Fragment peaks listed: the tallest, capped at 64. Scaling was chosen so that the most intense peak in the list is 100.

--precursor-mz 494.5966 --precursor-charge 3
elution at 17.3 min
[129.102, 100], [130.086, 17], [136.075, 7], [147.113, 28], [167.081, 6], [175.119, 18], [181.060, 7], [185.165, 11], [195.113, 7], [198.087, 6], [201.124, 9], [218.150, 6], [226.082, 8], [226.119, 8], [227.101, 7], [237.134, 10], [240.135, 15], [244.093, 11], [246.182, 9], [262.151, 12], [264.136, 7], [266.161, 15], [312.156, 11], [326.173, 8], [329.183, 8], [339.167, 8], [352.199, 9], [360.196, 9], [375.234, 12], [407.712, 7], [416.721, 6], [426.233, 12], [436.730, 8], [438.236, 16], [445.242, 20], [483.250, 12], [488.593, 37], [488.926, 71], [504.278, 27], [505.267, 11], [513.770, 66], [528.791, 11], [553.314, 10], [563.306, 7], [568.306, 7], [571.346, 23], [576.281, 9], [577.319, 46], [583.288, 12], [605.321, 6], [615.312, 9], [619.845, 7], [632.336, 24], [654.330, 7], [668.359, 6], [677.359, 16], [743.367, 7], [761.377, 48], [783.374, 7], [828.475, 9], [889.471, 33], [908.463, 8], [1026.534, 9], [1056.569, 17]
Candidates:
* QDLVHKEQELSR: 99%
Mods: none
Matched intensity: 47%
Backbone bonds with an ion: 11 of 11
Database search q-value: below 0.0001
Source protein: F-box only protein 41 (Fbxo41, Q6NS60)
Residues: 286-297
Species: Mus musculus
Neutral mass: 1480.768 Da
Peak identities:
175.119,y1
262.151,y2
375.234,y3
504.278,y4
632.336,y5
761.377,y6
889.471,y7
445.242,y7++
1026.534,y8
513.770,y8++
563.306,y9++
619.845,y10++
677.359,y11++
244.093,b2
654.330,b11++
615.312,y5-NH3
743.367,y6-H2O
436.730,y7-NH3++
668.359,y11-H2O++
226.082,b2-H2O
339.167,b3-H2O
438.236,b4-H2O
576.281,b5-NH3
352.199,b6-H2O++
416.721,b7-H2O++
329.183,a3
488.593,precursor-H2O+++
201.124,int. LS
237.134,int. VH
266.161,int. HK
Apparently also in the isolation window: KEAPPMEKPEVVK/3 at m/z 494.61, with y1 147.113, y2 246.182, b4 426.233, y5 571.346, b7 783.374, y9 1056.569

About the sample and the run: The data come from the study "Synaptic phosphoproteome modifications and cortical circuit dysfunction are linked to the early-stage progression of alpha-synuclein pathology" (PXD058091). The analysed material came from Mus musculus. The digesting enzyme was trypsin. Precursors were fragmented using HCD; instrument: Orbitrap Fusion Lumos.